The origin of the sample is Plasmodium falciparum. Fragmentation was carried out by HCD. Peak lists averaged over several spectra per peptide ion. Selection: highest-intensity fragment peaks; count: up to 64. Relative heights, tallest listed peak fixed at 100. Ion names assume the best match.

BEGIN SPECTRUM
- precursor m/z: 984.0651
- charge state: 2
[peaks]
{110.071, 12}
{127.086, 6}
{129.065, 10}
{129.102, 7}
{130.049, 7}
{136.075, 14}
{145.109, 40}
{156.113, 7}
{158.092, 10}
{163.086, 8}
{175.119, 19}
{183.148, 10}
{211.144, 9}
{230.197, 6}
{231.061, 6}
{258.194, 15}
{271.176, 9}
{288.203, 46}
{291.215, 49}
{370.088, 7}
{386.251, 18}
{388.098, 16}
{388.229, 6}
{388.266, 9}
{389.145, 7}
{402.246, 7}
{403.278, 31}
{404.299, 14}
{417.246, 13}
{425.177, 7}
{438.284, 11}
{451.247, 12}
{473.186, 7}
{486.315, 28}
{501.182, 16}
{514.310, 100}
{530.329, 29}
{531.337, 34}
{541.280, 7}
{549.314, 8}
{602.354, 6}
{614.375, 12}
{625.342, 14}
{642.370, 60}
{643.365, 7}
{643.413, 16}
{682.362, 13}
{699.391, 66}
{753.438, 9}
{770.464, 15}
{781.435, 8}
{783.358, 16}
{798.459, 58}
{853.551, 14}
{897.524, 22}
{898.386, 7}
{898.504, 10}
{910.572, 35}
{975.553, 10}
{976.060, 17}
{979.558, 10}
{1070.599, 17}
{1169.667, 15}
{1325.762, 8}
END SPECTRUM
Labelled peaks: y1 = 175.119, y2 = 288.203, y3 = 417.246, y4 = 530.329, y5 = 643.413, y7 = 853.551, y8 = 910.572, y9 = 1070.599, y10 = 1169.667, y12 = 1325.762, b1 = 258.194, b2 = 386.251, b3 = 514.310, b4 = 642.370, b5 = 699.391, b6 = 798.459, b7 = 897.524, y1-NH3 = 158.092, y2-NH3 = 271.176, b4-NH3 = 625.342, b5-NH3 = 682.362, b6-NH3 = 781.435, a1 = 230.197, a3 = 486.315, a4 = 614.375, a6 = 770.464, precursor-NH3++ = 975.553, internal PL-CO = 183.148, internal PL = 211.144, whole tag = 145.109, b4 M+1 = 643.365, precursor-NH3++ M+1 = 976.060
Best candidate: (+144.10)-LQQQGVVC(+57.02)GPLLLEIR
Estimated confidence: 99%
Modified residues: an iTRAQ 4-plex tag on the N-terminus and carbamidomethylation on C8; Molecular formula: C84[13C]3H151N24[15N]O24S; Share of listed intensity explained: 67%; Backbone bonds with an ion: 14 of 15